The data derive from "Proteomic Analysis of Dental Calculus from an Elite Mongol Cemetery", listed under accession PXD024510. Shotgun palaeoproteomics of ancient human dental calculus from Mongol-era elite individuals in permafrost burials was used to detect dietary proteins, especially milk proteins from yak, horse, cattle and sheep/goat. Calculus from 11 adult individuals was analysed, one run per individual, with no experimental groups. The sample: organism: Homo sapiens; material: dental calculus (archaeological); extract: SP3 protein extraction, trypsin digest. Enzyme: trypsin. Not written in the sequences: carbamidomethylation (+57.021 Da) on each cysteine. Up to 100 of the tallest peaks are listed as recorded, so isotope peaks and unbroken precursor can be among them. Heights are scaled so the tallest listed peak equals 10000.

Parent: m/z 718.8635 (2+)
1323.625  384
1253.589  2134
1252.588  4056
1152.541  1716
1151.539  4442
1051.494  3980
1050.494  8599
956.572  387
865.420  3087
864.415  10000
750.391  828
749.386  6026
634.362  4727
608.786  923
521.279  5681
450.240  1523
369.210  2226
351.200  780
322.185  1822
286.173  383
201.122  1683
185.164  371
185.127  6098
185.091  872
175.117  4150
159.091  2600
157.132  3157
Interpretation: IATTWDDIAQFR [99%]
Calculated mass: 1435.7096 Da | Precursor mass error: +2.0 ppm | Intensity explained: 94% | Bonds covered: 11 of 11 | Neutral mass: 1435.712 Da | Residues the ladder does not order: none
Labelled peaks:
175.117,y1+
322.185,y2+
450.240,y3+
521.279,y4+
634.362,y5+
749.386,y6+
864.415,y7+
1050.494,y8+
1151.539,y9+
1252.588,y10+
1323.625,y11+
185.127,b2+
286.173,b3+
369.210,b4-H2O+
157.132,a2+
159.091,immonium W
750.391,y6+ M+1
865.420,y7+ M+1
1051.494,y8+ M+1
1152.541,y9+ M+1
1253.589,y10+ M+1